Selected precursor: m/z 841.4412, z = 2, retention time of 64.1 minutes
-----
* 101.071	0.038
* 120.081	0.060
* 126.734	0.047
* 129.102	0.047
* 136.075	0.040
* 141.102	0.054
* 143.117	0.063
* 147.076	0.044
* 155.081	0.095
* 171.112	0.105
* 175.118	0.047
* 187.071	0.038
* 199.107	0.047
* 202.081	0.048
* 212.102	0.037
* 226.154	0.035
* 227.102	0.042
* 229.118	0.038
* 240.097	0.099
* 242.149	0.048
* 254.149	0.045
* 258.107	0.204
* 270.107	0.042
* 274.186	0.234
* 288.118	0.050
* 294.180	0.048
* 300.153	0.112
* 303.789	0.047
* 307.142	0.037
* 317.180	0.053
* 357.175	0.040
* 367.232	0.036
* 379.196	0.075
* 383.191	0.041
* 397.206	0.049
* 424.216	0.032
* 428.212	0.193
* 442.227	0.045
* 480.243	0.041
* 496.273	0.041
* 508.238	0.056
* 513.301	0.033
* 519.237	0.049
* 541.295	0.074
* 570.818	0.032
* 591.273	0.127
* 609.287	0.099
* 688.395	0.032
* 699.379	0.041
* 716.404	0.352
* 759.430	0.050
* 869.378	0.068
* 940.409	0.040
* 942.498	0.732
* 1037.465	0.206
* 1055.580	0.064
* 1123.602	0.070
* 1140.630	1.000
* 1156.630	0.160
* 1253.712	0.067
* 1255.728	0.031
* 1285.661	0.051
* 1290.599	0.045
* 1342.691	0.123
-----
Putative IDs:
1) EPIGETLPEPPSFLR 99%
PTMs: none
Formula: C77H120N18O24
Calculated monoisotopic mass: 1680.8723 Da
Cleavages seen: 8 of 14
From protein: Hemicentin-1-like (LOC116295559, A0A6P8I2Y8)
Location: 2031-2045
Stretches of unproven order: E1-P2, P8-E9, P10-L14
Identified fragments: 120.08 is F immonium, 175.12 is y_1, 199.11 is a_2, 227.10 is b_2, 270.11 is internal GET-H2O, 288.12 is internal GET, 300.15 is internal IGE, 379.20 is b_4-H2O, 397.21 is b_4, 508.24 is b_5-H2O, 609.29 is b_6-H2O, 699.38 is y_6-NH3, 716.40 is y_6, 942.50 is y_8, 1055.58 is y_9, 1156.63 is y_10, 1285.66 is y_11, 1342.69 is y_12

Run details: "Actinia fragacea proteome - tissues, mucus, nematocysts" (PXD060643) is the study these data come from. The biological source of the sample is Actinia fragacea. Sample conditions: extract: SDT buffer protein extract, trypsin digest. Protein digestion was performed with trypsin. Instrument: Q Exactive HF; fragmentation: HCD.